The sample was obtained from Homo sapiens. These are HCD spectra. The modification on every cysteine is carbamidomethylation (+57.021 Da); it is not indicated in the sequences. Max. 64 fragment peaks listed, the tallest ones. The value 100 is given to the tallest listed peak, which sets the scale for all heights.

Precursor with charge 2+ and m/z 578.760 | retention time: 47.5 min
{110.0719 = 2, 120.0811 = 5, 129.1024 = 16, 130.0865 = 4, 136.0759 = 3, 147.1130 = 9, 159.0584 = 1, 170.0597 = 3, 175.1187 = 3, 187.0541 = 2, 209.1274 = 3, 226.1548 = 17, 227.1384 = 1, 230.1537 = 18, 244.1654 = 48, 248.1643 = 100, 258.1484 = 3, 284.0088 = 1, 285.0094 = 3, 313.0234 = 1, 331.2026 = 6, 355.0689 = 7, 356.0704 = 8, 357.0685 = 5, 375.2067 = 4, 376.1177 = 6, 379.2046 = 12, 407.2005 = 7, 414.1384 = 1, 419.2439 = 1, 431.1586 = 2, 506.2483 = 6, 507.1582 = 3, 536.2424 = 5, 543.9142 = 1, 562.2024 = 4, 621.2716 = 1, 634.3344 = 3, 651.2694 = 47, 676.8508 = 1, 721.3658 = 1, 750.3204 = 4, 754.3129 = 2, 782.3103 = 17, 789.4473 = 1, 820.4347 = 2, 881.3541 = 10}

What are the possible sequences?
1) KFMEDMMPK [very likely]

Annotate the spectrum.
* 120.0811 = imm F
* 129.1024 = y1-H2O
* 130.0865 = y1-NH3
* 147.1130 = y1
* 226.1548 = y2-H2O
* 227.1384 = y2-NH3
* 244.1654 = y2
* 375.2067 = y3
* 376.1177 = internal MED
* 506.2483 = y4
* 507.1582 = internal MEDM
* 621.2716 = y5
* 651.2694 = b5
* 750.3204 = y6
* 782.3103 = b6
* 881.3541 = y7

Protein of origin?
Ribulose-phosphate 3-epimerase (RPE, Q96AT9), residues 151 to 159; number of other genes with the same peptide: 1.

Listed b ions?
b5 and b6.